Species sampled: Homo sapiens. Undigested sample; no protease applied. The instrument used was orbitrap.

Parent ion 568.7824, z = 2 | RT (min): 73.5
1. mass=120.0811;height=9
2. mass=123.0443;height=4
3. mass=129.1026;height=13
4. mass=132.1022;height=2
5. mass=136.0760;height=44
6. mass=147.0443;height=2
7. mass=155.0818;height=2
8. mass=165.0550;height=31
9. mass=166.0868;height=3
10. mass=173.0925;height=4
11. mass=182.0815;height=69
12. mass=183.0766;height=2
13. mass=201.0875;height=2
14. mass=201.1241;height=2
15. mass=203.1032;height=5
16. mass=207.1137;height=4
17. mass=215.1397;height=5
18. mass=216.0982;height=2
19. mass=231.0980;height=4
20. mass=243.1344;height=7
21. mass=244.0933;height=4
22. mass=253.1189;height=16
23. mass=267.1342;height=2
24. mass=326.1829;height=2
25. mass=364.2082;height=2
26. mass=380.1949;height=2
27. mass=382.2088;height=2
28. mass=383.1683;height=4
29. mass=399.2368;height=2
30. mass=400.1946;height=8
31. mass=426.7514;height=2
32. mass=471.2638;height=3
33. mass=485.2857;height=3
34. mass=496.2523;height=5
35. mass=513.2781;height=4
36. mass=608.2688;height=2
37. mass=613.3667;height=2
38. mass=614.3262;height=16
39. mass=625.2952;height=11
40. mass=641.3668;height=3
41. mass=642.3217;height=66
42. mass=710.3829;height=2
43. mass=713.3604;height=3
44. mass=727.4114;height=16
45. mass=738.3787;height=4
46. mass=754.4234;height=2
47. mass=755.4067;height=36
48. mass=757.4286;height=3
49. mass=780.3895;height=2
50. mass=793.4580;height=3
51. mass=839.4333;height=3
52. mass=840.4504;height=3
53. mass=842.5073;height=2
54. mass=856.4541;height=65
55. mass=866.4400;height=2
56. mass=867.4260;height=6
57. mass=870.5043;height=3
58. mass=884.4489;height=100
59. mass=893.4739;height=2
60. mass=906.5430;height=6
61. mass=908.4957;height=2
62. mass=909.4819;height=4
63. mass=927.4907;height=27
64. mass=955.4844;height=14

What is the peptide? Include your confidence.
NERLELEAY (confidence 99%)

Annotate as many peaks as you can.
182.0815: y1 +Y | 253.1189: y2 +A | 893.4739: y7 | 244.0933: b2 +NE | 400.1946: b3 +R | 513.2781: b4 +L | 642.3217: b5 +E | 755.4067: b6 +L | 884.4489: b7 +E | 955.4844: b8 +A | 383.1683: b3-17 | 496.2523: b4-17 | 625.2952: b5-17 | 738.3787: b6-17 | 866.4400: b7-18 | 867.4260: b7-17 | 216.0982: a2 | 485.2857: a4 | 614.3262: a5 | 727.4114: a6 | 856.4541: a7 | 927.4907: a8 | 173.0925: int EA-28 | 183.0766: int EA-18 | 201.0875: int EA | 215.1397: int LE-28 | 243.1344: int LE | 399.2368: int ERL | 136.0760: Y immonium

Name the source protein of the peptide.
Telomeric repeat-binding factor 2-interacting protein 1 (TERF2IP, Q9NYB0), residues 91 to 99.

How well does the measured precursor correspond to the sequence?
The error is -0.6 ppm, given a calculated m/z of 568.7828.

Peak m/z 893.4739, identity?
The ion at m/z 893.4739 is y7, corresponding to the last 7 residues (RLELEAY), charge 1+.

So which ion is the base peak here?
The peak at m/z 884.4489 is assigned to b7, which represents the first 7 residues (NERLELE), charge 1+.